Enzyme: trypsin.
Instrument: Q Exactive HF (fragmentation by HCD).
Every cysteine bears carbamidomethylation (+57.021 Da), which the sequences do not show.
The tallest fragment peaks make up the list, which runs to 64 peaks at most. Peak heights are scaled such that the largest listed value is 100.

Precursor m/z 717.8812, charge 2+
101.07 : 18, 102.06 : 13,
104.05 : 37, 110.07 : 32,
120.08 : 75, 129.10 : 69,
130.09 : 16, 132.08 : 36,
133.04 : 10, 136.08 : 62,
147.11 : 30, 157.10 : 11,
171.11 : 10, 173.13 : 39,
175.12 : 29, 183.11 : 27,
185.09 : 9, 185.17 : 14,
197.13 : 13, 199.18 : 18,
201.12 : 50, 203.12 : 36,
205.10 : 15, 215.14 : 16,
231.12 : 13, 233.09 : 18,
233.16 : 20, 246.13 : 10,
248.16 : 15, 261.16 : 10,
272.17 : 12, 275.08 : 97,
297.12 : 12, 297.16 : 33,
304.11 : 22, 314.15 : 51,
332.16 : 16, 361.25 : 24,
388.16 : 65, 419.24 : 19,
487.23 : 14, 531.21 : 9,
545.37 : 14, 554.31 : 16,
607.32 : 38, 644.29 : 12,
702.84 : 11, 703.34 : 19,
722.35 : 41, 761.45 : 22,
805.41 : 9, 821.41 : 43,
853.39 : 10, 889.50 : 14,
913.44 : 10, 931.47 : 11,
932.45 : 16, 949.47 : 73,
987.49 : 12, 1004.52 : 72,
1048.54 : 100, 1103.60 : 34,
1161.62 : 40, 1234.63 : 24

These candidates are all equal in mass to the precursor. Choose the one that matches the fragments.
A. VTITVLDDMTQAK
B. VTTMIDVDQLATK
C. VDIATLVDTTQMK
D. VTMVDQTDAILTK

D. Series b and y, matched ions: 3 for A, 4 for B, 1 for C and 11 for D.

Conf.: 99%
Fragment ions: 147.11 -> y1 | 248.16 -> y2 | 361.25 -> y3 | 545.37 -> y5 | 761.45 -> y7 | 889.50 -> y8 | 1004.52 -> y9 | 1103.60 -> y10 | 1234.63 -> y11 | 201.12 -> b2 | 332.16 -> b3 | 129.10 -> y1-H2O | 130.09 -> y1-NH3 | 987.49 -> y9-NH3 | 183.11 -> b2-H2O | 314.15 -> b3-H2O | 173.13 -> a2 | 101.07 -> immonium Q | 104.05 -> immonium M
Probably co-isolated: NCIVQVDSTPFR/2 at m/z 718.35, with 175.12 -> y1 | 275.08 -> b2 | 388.16 -> b3 | 419.24 -> y3 | 487.23 -> b4 | 607.32 -> y5 | 722.35 -> y6 | 821.41 -> y7 | 949.47 -> y8 | 1048.54 -> y9 | 1161.62 -> y10